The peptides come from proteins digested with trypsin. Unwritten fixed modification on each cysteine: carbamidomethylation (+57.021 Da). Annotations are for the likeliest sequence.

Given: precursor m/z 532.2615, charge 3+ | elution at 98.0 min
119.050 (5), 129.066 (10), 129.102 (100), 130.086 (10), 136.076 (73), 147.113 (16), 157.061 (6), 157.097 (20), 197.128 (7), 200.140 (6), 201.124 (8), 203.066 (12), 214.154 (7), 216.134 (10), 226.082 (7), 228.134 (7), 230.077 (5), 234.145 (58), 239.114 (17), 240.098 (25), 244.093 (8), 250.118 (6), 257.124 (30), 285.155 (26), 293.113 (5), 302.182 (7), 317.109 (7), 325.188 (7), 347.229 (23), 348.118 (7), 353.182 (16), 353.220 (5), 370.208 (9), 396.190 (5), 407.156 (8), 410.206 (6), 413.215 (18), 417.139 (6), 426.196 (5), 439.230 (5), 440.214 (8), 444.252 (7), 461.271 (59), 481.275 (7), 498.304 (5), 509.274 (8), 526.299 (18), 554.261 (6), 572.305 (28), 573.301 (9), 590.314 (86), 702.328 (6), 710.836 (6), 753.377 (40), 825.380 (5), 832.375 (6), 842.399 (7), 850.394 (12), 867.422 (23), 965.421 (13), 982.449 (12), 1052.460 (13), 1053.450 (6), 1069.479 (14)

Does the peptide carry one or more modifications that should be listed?
No, none to report.

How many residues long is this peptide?
14 residues.

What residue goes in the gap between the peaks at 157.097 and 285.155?
They sit 128.058 apart, and that matches glutamine (Q) (residue mass 128.059).

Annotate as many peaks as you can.
147.113 y1 +K; 234.145 y2 +S; 347.229 y3 +L; 461.271 y4 +N; 590.314 y5 +E; 753.377 y6 +Y; 867.422 y7 +N; 982.449 y8 +D; 1069.479 y9 +S; 157.097 b2 +GV; 285.155 b3 +Q; 413.215 b4 +Q; 526.299 b5 +L; 842.399 b8 +SDN; 130.086 y1-NH3; 216.134 y2-H2O; 572.305 y5-H2O; 850.394 y7-NH3; 965.421 y8-NH3; 1052.460 y9-NH3; 710.836 y12-H2O²⁺; 396.190 b4-NH3; 509.274 b5-NH3; 825.380 b8-NH3; 129.102 a2; 498.304 a5; 200.140 internal VQ-CO; 201.124 internal LS; 203.066 internal SD; 226.082 internal EN-H2O; 228.134 internal VQ; 230.077 internal DN; 244.093 internal EN; 257.124 internal QQ; 293.113 internal YE; 317.109 internal SDN; 370.208 internal QQL; 407.156 internal NYE; 136.076 imm. Y

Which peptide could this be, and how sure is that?
GVQQLSDNYENLSK 99%